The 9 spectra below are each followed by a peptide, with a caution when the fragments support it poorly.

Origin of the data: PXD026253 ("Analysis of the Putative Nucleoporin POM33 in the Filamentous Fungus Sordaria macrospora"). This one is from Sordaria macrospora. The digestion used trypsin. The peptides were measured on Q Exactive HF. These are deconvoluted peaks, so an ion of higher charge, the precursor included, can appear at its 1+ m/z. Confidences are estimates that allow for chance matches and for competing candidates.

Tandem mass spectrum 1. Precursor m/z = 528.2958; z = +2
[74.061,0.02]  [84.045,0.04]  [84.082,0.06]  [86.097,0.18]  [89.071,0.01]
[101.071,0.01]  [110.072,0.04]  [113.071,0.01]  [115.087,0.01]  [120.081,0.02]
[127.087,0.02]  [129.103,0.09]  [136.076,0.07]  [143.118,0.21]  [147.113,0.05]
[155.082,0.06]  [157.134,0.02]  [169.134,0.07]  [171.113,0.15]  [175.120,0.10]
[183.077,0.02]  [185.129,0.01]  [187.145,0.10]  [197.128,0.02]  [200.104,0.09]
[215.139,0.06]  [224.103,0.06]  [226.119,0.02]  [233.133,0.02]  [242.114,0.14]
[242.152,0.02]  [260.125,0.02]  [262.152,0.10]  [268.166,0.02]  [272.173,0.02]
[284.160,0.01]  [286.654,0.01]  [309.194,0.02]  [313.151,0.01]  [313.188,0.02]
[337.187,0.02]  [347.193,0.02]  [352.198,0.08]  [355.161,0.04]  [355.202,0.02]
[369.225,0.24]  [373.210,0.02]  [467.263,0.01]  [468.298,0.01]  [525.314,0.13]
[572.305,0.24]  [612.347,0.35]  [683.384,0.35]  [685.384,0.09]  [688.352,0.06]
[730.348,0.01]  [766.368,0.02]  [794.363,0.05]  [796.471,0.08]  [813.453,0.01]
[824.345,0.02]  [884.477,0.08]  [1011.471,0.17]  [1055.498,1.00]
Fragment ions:
mz,ion
147.113,y(1)
347.193,y(3)
572.305,y(5)
286.654,y(5)(2+)
685.384,y(6)
813.453,y(7)
884.477,y(8)
171.113,b(2)
242.152,b(3)
129.103,y(1)-H2O
352.198,b(4)-H2O
143.118,a(2)
313.188,internal AQL
355.161,internal PQE
467.263,internal QLPQ
84.045,immonium E-H2O
84.082,immonium K-NH3
86.097,immonium L/I
101.071,immonium Q
Candidate sequences:
1. AVAQLPQEAK with an M+1 precursor | probable, 90%
Elemental formula: C46H79N13O15; Protein's organism: Sordaria macrospora

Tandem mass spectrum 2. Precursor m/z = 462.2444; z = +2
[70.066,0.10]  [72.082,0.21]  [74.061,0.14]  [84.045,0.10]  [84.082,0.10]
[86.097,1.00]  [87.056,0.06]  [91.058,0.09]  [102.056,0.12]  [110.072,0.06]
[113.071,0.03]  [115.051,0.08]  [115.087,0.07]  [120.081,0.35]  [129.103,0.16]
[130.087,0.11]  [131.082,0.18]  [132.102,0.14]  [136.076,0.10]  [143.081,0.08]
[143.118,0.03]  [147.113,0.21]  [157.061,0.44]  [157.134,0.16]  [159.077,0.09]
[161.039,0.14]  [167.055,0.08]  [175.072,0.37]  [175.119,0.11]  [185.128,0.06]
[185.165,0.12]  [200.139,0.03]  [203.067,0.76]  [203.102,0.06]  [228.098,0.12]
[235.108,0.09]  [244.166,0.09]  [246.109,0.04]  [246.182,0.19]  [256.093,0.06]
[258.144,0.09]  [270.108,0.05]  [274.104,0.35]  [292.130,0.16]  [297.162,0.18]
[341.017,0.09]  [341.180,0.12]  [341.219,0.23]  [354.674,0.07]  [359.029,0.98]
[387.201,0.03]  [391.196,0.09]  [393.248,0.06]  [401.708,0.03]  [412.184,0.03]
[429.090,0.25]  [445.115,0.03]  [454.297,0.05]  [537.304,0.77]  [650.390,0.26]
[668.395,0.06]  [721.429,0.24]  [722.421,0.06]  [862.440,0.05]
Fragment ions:
mz,ion
147.113,y(1)
246.182,y(2)
393.248,y(3)
537.304,y(5)
650.390,y(6)
721.429,y(7)
203.067,b(2)
274.104,b(3)
129.103,y(1)-H2O
130.087,y(1)-NH3
256.093,b(3)-H2O
175.072,a(2)
246.109,a(3)
157.134,internal AI-CO
185.128,internal AI
235.108,internal SF
258.144,internal IGS
292.130,internal GSF
391.196,internal GSFV
72.082,immonium V
84.082,immonium K-NH3
86.097,immonium L/I
120.081,immonium F
Candidate sequences:
1. SDAIGSFVK | secure, 99%
Elemental formula: C41H66N10O14; Protein's organism: Sordaria macrospora

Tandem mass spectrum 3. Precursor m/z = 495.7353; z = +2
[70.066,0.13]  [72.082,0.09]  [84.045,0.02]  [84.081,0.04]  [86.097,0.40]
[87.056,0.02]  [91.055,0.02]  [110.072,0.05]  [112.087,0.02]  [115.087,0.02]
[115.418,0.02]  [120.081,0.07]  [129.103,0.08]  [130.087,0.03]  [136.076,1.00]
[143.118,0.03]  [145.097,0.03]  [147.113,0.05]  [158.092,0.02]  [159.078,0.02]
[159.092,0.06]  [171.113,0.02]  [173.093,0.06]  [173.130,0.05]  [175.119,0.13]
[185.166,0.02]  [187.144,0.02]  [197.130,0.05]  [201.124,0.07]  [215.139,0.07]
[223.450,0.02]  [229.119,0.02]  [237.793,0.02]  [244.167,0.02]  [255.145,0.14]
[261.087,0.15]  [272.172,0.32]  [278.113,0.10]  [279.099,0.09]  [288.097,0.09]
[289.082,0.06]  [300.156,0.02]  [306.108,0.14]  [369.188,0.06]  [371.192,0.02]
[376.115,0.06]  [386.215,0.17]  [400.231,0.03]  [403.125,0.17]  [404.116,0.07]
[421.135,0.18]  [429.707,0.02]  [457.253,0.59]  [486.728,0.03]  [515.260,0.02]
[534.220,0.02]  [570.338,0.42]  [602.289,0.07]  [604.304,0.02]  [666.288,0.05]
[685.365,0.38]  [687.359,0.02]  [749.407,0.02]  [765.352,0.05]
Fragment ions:
mz,ion
175.119,y(1)
272.172,y(2)
386.215,y(3)
457.253,y(4)
570.338,y(5)
685.365,y(6)
306.108,b(2)
421.135,b(3)
534.220,b(4)
158.092,y(1)-NH3
255.145,y(2)-NH3
369.188,y(3)-NH3
288.097,b(2)-H2O
289.082,b(2)-NH3
403.125,b(3)-H2O
278.113,a(2)
486.728,precursor-H2O(2+)
201.124,internal DL-CO
229.119,internal DL
279.099,internal YD
300.156,internal DLA
70.066,immonium P
86.097,immonium L/I
87.056,immonium N
112.087,immonium R-NH3
136.076,immonium Y
Candidate sequences:
1. (fo)-NYDLANPR | favoured, 65%

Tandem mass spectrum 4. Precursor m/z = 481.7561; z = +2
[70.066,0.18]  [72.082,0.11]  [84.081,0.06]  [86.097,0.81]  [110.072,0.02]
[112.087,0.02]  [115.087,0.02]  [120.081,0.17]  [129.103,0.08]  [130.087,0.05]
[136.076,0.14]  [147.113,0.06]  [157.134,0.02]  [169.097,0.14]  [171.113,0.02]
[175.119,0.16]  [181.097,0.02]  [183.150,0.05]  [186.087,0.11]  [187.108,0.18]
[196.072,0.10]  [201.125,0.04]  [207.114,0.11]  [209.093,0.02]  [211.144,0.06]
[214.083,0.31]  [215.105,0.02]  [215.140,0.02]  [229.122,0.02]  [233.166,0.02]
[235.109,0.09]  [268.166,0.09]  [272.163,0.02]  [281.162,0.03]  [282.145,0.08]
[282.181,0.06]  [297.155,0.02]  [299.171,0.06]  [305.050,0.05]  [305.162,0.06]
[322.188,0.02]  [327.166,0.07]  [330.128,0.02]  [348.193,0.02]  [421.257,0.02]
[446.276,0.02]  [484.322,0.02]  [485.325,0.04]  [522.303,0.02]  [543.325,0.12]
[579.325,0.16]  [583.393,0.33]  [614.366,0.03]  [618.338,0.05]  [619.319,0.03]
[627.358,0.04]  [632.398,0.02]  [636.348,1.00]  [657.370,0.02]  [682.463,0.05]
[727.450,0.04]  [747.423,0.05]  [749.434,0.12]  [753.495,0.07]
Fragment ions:
mz,ion
175.119,y(1)
322.188,y(2)
421.257,y(3)
522.303,y(4)
579.325,y(5)
636.348,y(6)
749.434,y(7)
214.083,b(2)
327.166,b(3)
305.162,y(2)-NH3
281.162,y(5)-H2O(2+)
618.338,y(6)-H2O
619.319,y(6)-NH3
196.072,b(2)-H2O
186.087,a(2)
299.171,a(3)
171.113,internal LG
201.125,internal TV
348.193,internal TVF
72.082,immonium V
86.097,immonium L/I
112.087,immonium R-NH3
120.081,immonium F
Candidate sequences:
1. (fo)-NALGGTVFR | probable, 85%
Elemental formula: C42H67N13O13; Protein's organism: Sordaria macrospora

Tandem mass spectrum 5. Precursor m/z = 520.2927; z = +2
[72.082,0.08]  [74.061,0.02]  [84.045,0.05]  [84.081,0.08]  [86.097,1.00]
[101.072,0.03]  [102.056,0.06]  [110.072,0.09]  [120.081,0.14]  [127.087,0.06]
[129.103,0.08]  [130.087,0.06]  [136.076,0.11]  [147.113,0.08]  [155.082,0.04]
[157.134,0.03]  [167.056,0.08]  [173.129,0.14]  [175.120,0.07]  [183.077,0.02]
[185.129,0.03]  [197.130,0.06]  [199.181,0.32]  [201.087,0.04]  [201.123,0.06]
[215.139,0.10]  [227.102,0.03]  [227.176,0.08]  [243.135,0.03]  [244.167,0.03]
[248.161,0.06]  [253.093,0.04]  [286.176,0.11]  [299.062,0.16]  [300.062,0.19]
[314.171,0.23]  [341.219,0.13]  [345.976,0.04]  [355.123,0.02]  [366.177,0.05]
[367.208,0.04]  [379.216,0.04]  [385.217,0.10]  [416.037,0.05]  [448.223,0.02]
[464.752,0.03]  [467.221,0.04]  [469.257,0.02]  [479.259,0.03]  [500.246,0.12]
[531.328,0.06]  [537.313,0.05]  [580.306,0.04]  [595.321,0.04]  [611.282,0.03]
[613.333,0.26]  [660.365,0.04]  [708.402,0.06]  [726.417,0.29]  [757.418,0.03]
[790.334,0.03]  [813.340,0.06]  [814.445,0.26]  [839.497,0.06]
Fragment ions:
mz,ion
147.113,y(1)
248.161,y(2)
385.217,y(3)
500.246,y(4)
613.333,y(5)
726.417,y(6)
839.497,y(7)
201.087,b(2)
314.171,b(3)
129.103,y(1)-H2O
130.087,y(1)-NH3
367.208,y(3)-H2O
595.321,y(5)-H2O
708.402,y(6)-H2O
183.077,b(2)-H2O
102.056,a(1)
286.176,a(3)
157.134,internal AL-CO
185.129,internal AL
199.181,internal LL-CO
227.176,internal LL
253.093,internal DH
366.177,internal LDH
479.259,internal LLDH
74.061,immonium T
84.081,immonium K-NH3
86.097,immonium L/I
110.072,immonium H
Candidate sequences:
1. (fo)-TALLLDHTK | probable, 85%
Elemental formula: C46H78N12O15; Protein's organism: Sordaria macrospora

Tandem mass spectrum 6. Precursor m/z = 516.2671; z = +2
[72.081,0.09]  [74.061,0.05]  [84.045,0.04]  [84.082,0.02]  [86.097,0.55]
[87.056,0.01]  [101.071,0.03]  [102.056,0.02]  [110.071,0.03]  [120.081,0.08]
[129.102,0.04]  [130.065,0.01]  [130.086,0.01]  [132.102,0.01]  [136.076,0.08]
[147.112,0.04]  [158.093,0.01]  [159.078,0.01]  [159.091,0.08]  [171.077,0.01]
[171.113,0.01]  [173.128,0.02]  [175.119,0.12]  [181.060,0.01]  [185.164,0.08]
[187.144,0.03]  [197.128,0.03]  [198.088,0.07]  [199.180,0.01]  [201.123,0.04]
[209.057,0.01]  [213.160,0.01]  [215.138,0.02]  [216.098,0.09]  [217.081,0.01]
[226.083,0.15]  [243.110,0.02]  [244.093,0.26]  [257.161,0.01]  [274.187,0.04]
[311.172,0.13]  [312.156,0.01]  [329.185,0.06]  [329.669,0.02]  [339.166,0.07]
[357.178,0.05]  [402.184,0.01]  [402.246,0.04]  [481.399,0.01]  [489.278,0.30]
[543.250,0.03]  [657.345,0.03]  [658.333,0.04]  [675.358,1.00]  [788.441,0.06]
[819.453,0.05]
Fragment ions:
mz,ion
175.119,y(1)
274.187,y(2)
402.246,y(3)
489.278,y(4)
675.358,y(5)
788.441,y(6)
244.093,b(2)
357.178,b(3)
543.250,b(4)
158.093,y(1)-NH3
257.161,y(2)-NH3
657.345,y(5)-H2O
658.333,y(5)-NH3
329.669,y(5)-NH3(2+)
226.083,b(2)-H2O
339.166,b(3)-H2O
216.098,a(2)
329.185,a(3)
187.144,internal TI-CO
197.128,internal TI-H2O
215.138,internal TI
72.081,immonium V
74.061,immonium T
84.045,immonium Q-NH3
86.097,immonium L/I
87.056,immonium N
101.071,immonium Q
159.091,immonium W
Candidate sequences:
1. (fo)-NTIWSQVR | probable, 85%
Elemental formula: C45H70N14O14; Protein's organism: Sordaria macrospora

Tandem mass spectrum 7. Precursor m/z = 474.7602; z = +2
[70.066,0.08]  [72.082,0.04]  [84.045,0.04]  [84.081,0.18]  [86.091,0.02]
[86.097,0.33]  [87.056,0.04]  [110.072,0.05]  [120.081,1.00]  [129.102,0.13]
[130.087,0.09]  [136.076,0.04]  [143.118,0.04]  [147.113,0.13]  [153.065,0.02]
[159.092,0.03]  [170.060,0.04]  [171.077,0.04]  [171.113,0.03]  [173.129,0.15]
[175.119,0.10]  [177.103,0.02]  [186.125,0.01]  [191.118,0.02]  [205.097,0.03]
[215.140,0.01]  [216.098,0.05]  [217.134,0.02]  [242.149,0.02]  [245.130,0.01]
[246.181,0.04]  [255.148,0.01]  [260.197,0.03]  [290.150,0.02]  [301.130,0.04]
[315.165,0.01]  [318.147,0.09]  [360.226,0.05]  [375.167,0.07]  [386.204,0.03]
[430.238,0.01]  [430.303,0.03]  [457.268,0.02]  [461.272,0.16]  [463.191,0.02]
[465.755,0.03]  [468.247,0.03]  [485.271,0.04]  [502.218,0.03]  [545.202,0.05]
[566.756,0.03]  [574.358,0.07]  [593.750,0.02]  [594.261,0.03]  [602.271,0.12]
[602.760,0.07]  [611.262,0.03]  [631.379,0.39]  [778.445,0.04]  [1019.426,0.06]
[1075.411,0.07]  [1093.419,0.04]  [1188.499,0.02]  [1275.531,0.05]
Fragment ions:
mz,ion
147.113,y(1)
246.181,y(2)
360.226,y(3)
461.272,y(4)
574.358,y(5)
631.379,y(6)
778.445,y(7)
171.077,b(2)
318.147,b(3)
375.167,b(4)
129.102,y(1)-H2O
130.087,y(1)-NH3
153.065,b(2)-H2O
290.150,a(3)
465.755,precursor-H2O(2+)
143.118,internal GI-CO
171.113,internal GI
177.103,internal FG-CO
205.097,internal FG
215.140,internal IT
216.098,internal TN
315.165,internal TNV
386.204,internal GITN
72.082,immonium V
84.081,immonium K-NH3
86.097,immonium L/I
87.056,immonium N
120.081,immonium F
Candidate sequences:
1. (fo)-AAFGITNVK | probable, 90%
Elemental formula: C43H69N11O13; Protein's organism: Sordaria macrospora

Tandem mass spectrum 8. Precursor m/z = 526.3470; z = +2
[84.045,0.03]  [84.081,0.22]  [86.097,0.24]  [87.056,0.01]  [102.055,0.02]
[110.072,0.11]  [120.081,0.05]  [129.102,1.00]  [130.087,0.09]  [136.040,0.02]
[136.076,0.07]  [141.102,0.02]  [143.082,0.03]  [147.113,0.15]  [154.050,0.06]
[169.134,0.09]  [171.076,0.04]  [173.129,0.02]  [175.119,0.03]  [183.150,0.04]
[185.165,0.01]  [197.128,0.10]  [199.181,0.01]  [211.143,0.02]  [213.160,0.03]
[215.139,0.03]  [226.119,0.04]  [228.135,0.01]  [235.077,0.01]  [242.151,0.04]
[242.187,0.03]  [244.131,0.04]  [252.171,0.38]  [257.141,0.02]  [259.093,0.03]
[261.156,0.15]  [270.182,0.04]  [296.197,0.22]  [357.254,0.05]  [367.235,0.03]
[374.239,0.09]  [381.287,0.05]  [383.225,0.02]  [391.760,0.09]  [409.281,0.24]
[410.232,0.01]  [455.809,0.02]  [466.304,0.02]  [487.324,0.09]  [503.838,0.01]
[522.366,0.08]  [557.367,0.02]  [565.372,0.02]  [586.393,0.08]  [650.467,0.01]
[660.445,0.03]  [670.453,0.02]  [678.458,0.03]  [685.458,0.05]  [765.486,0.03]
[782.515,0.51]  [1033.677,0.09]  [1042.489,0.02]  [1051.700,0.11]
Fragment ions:
mz,ion
147.113,y(1)
261.156,y(2)
374.239,y(3)
487.324,y(4)
586.393,y(5)
685.458,y(6)
782.515,y(7)
391.760,y(7)(2+)
455.809,y(8)(2+)
270.182,b(2)
367.235,b(3)
466.304,b(4)
565.372,b(5)
678.458,b(6)
129.102,y(1)-H2O
130.087,y(1)-NH3
244.131,y(2)-NH3
765.486,y(7)-NH3
252.171,b(2)-H2O
660.445,b(6)-H2O
242.187,a(2)
169.134,internal PV-CO
185.165,internal VI-CO
197.128,internal PV
213.160,internal VI
228.135,internal IN
296.197,internal PVV
409.281,internal PVVI
522.366,internal PVVII
84.081,immonium K-NH3
86.097,immonium L/I
87.056,immonium N
Candidate sequences:
1. (fo)-IKPVVIINK | probable, 90%
Elemental formula: C50H90N12O12; Protein's organism: Sordaria macrospora

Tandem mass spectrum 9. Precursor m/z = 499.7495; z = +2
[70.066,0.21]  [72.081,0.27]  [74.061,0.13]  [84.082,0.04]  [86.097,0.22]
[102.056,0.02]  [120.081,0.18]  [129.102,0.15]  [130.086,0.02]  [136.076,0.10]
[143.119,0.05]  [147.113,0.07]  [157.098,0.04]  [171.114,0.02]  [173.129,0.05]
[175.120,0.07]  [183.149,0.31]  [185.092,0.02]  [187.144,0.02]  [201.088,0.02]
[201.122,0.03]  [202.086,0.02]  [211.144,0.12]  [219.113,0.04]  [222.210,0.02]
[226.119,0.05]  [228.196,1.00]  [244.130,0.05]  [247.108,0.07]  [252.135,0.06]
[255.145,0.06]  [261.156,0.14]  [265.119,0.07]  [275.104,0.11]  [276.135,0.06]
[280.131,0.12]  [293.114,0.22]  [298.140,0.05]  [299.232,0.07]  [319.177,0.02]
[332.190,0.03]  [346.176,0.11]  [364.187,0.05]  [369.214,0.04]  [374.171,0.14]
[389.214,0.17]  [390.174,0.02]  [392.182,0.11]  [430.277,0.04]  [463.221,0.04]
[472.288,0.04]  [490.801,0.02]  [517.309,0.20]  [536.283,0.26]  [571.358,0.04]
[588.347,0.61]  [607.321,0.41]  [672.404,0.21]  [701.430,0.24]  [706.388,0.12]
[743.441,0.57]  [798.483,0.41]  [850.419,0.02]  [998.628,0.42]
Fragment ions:
mz,ion
147.113,y(1)
261.156,y(2)
332.190,y(3)
389.214,y(4)
536.283,y(5)
607.321,y(6)
706.388,y(7)
293.114,b(2)
392.182,b(3)
463.221,b(4)
129.102,y(1)-H2O
130.086,y(1)-NH3
244.130,y(2)-NH3
275.104,b(2)-H2O
374.171,b(3)-H2O
265.119,a(2)
364.187,a(3)
276.135,internal AFG
390.174,internal FGAN
72.081,immonium V
74.061,immonium T
84.082,immonium K-NH3
120.081,immonium F
136.076,immonium Y
Candidate sequences:
1. (fo)-YTVAFGANK | favoured, 80%
2. YT(fo)VAFGANK | outside chance, 5%
The peaks do not settle the modification site.
Protein's organism: Sordaria macrospora